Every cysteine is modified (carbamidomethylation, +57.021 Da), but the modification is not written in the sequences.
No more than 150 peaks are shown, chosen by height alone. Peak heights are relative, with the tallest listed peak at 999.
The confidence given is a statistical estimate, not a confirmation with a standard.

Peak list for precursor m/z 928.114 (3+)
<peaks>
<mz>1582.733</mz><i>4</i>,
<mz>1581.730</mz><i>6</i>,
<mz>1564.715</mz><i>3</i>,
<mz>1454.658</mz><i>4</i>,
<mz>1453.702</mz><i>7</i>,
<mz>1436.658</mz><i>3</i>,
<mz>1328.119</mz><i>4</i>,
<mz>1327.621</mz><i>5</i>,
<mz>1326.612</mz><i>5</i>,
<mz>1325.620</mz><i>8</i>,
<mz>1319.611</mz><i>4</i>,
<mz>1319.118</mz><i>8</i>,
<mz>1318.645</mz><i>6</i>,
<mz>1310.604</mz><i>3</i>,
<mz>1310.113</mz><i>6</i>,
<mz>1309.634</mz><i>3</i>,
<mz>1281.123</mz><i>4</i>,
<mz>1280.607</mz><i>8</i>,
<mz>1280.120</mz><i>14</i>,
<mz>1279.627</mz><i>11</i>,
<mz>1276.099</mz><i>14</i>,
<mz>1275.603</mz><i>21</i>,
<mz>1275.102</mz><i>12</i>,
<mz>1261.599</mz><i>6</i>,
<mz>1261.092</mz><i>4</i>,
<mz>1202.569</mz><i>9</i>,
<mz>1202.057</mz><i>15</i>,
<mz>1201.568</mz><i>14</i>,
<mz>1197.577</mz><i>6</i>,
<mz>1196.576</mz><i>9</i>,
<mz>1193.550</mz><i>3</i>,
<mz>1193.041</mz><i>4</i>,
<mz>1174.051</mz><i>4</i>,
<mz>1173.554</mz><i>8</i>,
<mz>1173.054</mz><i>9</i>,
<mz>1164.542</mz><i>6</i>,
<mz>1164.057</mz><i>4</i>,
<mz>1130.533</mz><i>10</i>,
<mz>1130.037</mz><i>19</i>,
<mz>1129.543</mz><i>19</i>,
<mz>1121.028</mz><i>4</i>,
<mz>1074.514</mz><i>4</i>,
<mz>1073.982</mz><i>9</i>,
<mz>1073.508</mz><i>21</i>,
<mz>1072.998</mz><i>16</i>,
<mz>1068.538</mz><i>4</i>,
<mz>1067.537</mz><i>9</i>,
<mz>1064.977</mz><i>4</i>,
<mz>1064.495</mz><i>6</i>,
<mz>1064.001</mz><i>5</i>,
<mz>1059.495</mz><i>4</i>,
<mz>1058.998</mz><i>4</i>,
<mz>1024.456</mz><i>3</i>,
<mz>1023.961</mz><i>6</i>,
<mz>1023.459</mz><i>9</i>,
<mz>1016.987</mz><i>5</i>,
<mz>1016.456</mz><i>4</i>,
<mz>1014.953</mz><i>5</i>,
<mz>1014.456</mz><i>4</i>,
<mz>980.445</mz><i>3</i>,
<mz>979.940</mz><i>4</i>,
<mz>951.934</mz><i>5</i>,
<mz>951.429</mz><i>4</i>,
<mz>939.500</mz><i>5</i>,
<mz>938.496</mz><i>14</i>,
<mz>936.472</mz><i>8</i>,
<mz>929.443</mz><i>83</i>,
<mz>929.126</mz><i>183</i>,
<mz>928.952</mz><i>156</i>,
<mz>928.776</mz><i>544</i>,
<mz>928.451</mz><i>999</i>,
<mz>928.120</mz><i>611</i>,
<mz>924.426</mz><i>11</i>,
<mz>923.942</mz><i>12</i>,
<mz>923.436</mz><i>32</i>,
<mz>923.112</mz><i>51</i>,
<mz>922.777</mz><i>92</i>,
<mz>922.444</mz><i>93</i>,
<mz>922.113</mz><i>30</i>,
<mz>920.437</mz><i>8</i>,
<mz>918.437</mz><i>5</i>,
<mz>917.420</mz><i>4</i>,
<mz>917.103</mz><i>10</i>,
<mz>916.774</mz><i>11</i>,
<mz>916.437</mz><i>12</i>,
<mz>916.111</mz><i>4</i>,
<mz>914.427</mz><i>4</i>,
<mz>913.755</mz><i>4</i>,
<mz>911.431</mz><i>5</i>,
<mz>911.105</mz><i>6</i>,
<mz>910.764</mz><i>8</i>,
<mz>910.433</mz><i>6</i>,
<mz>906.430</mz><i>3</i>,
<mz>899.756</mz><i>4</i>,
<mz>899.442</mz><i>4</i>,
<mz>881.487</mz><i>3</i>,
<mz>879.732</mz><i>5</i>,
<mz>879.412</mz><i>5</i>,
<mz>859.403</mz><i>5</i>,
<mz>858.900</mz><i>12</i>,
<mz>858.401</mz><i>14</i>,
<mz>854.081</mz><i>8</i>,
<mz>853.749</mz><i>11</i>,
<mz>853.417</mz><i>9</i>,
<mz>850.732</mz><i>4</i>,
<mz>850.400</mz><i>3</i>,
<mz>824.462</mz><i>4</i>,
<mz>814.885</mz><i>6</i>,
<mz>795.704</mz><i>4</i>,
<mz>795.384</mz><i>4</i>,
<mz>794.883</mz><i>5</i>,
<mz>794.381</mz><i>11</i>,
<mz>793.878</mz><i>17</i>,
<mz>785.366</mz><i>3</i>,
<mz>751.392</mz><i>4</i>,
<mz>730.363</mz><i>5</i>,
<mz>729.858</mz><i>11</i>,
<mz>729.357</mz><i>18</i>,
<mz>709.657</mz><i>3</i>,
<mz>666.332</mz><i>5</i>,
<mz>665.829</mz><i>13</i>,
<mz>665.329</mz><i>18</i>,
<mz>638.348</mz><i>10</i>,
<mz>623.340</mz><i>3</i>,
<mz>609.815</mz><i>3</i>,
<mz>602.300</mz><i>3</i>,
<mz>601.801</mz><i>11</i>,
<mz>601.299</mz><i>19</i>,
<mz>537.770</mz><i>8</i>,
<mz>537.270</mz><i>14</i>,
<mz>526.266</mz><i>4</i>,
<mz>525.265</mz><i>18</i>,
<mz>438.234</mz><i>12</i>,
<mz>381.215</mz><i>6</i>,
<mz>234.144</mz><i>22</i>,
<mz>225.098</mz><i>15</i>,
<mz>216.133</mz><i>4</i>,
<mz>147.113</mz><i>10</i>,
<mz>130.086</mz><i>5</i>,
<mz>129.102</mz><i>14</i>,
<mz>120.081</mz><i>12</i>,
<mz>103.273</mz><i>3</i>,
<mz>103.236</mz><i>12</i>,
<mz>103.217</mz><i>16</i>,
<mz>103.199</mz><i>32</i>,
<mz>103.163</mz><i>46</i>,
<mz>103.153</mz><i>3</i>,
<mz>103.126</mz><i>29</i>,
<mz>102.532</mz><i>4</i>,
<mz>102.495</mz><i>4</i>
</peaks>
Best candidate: SHGGRKQGQHQQQEEEGGSVLSGFSK (very high, 99%)
Cleavages seen: 20 of 25
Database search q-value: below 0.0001
Measured neutral mass: 2781.320 Da
Peak assignments: p-NH3+++ (922.44) | p-NH3+++ iso1 (922.78) | p-NH3+++ iso2 (923.11) | p-H2O+++ (922.11) | y2 (234.14) | b20++ iso1 (1073.51) | b24++ iso1 (1275.60) | b11++ (601.30) | b21++ iso1 (1130.04) | b21++ (1129.54) | y5 (525.27) | b12++ (665.33) | b13++ (729.36) | b14++ (793.88) | b20++ (1073.00) | b2 (225.10) | b15++ (858.40) | b10++ (537.27) | y10 (938.50) | y24++ iso1 (1280.12) | y1-H2O (129.10) | b24++ iso2 (1276.10) | b23++ (1201.57) | b12++ iso1 (665.83) | b24++ (1275.10) | y4 (438.23) | b15++ iso1 (858.90) | imm F (120.08) | y24++ (1279.63) | y24+++ iso1 (853.75) | b14++ iso1 (794.38) | b11++ iso1 (601.80) | b13++ iso1 (729.86) | y6 (638.35) | b21++ iso2 (1130.53) | y1 (147.11) | y12 (1196.58) | y24+++ (853.42) | b22++ (1173.05) | y11 (1067.54) | b19++ (1023.46) | y24+++ iso2 (854.08) | b10++ iso1 (537.77) | b9 (936.47) | b22++ iso1 (1173.55) | y13 (1325.62) | y14 (1453.70) | b19++ iso1 (1023.96) | b22-NH3++ (1164.54) | y12 iso1 (1197.58) | b20-H2O++ iso1 (1064.50) | y3 (381.22) | y15 (1581.73) | b25-NH3++ (1310.11) | b15++ iso2 (859.40) | b14++ iso2 (794.88) | y10 iso1 (939.50) | b19-NH3++ (1014.95) | y13 iso2 (1327.62) | y13 iso1 (1326.61) | b17++ iso1 (951.93) | b13++ iso2 (730.36) | b12++ iso2 (666.33) | b20-H2O++ (1064.00) | y1-NH3 (130.09) | b7 (751.39) | b17++ (951.43) | b23-NH3++ (1193.04) | b22++ iso2 (1174.05) | y5 iso1 (526.27) | y11 iso1 (1068.54) | b22-H2O++ (1164.06) | y2-H2O (216.13) | b18++ (979.94) | y8 (824.46) | y19++ (1016.46) | b14++ iso3 (795.38) | y15 iso1 (1582.73) | b21-NH3++ (1121.03) | b19-H2O++ (1014.46) | b11++ iso2 (602.30) | b19++ iso2 (1024.46) | b23-NH3++ iso1 (1193.55) | y9 (881.49) | b18++ iso1 (980.45) | b14-NH3++ (785.37) | y15-NH3 (1564.72) | b25-NH3++ iso1 (1310.60) | b6 (623.34) | y14-NH3 (1436.66)

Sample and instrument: The sample: material: tempeh; extract: SDS lysate, S-Trap tryptic peptides. Proteins were cut into peptides with trypsin. Tandem mass spectra were obtained on Orbitrap Exploris 480 by means of HCD fragmentation.